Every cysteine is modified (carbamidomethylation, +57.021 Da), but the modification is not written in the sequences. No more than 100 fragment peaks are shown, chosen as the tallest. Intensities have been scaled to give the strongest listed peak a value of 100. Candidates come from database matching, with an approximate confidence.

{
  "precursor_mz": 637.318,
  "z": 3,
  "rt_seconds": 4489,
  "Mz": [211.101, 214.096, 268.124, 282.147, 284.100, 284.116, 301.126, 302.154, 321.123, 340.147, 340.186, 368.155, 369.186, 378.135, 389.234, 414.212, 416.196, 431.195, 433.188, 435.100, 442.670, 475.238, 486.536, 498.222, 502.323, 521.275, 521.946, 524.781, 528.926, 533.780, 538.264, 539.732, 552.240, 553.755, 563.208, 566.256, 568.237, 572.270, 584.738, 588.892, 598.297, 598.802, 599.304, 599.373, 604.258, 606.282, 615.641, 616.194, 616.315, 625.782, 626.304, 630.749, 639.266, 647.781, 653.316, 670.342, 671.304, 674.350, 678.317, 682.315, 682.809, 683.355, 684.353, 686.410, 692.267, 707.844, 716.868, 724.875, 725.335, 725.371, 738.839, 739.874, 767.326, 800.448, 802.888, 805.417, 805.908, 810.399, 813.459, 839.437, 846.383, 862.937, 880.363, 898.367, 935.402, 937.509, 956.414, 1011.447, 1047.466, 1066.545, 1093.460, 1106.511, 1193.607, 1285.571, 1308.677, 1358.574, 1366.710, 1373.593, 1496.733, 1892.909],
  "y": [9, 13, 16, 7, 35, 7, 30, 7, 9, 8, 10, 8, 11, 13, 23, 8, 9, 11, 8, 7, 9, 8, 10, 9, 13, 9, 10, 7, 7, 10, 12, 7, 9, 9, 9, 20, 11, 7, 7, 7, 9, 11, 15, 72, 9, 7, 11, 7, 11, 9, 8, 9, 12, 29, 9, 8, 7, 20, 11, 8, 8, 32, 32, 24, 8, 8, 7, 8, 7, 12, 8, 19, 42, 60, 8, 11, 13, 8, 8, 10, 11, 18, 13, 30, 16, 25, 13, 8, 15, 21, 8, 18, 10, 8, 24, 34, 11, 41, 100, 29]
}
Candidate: WNIMGLEEHNSPLELK
Confidence: 99%
Calculated monoisotopic mass: 1908.9404 Da
Matched intensity: 44%
Precursor neutral mass: 1908.932 Da
Peak assignments: y3 389.234; y4 502.323; y5 599.373; y6 686.410; y7 800.448; y8 937.509; y9 1066.545; y9(2+) 533.780; y10(2+) 598.297; y11 1308.677; y12(2+) 683.355; y13 1496.733; y14(2+) 805.417; b2 301.126; b3 414.212; y9-H2O(2+) 524.781; y12-H2O(2+) 674.350; y13-H2O(2+) 739.874; b2-NH3 284.100; b8-NH3 956.414; b9-NH3 1093.460; b10-NH3(2+) 604.258; b11-NH3(2+) 647.781; internal-IMG 302.154; internal-PLE 340.186; internal-NIMG 416.196; internal-MGLE 431.195; y10(2+) iso1 598.802; y10(2+) iso2 599.304

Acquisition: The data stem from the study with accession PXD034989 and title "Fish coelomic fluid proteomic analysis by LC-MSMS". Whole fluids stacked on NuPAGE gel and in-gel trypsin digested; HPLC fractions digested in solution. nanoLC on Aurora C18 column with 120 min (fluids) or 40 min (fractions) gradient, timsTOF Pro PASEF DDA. The proteins had been digested by trypsin. Which instrument? timsTOF Pro.